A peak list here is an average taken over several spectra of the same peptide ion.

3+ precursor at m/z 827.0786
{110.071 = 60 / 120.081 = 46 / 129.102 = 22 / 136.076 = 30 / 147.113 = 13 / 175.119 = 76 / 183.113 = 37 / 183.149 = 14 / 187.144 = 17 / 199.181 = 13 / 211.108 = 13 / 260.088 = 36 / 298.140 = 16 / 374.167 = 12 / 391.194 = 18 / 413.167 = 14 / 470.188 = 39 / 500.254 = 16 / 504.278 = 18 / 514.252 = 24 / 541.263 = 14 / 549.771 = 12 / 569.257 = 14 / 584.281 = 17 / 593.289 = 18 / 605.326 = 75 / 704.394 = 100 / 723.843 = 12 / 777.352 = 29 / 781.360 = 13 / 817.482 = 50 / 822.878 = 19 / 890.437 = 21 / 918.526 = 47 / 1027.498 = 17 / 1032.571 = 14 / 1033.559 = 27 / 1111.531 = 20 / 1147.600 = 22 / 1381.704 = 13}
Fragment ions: [(175.12, "y(1)"), (391.19, "y(3)"), (504.28, "y(4)"), (605.33, "y(5)"), (704.39, "y(6)"), (817.48, "y(7)"), (918.53, "y(8)"), (1033.56, "y(9)"), (1147.60, "y(10)"), (1381.70, "y(12)"), (211.11, "b(2)"), (298.14, "b(3)"), (413.17, "b(4)"), (470.19, "b(5)"), (569.26, "b(6)"), (777.35, "b(8)"), (890.44, "b(9)"), (1027.50, "b(10)"), (514.25, "b(10)(2+)"), (549.77, "b(11)(2+)"), (593.29, "b(12)(2+)"), (723.84, "b(14)(2+)"), (781.36, "b(15)(2+)"), (374.17, "y(3)-NH3"), (541.26, "b(11)-NH3(2+)"), (584.28, "b(12)-H2O(2+)"), (822.88, "b(16)-H2O(2+)"), (183.11, "a(2)"), (260.09, "SDG internal"), (110.07, "imm(H)"), (120.08, "imm(F)")]
ID: Q[-17.0265]VSDGVAHIHASFNN[+0.9840]TIVTITDR
Conf.: 95%
Lower-ranked matches: Q[-17.0265]VSDGVAHIHASFN[+0.9840]NTIVTITDR, probability 5%
Localization is not certain.
PTMs: cyclisation to pyroglutamate on Q1 and deamidation on N15
Formula: C107H167N31O37
Monoisotopic mass: 2478.2139 Da
Cleavages seen: 19 of 22
Taxon: Escherichia coli

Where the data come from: The sample material stems from Escherichia coli. Fragmentation: HCD.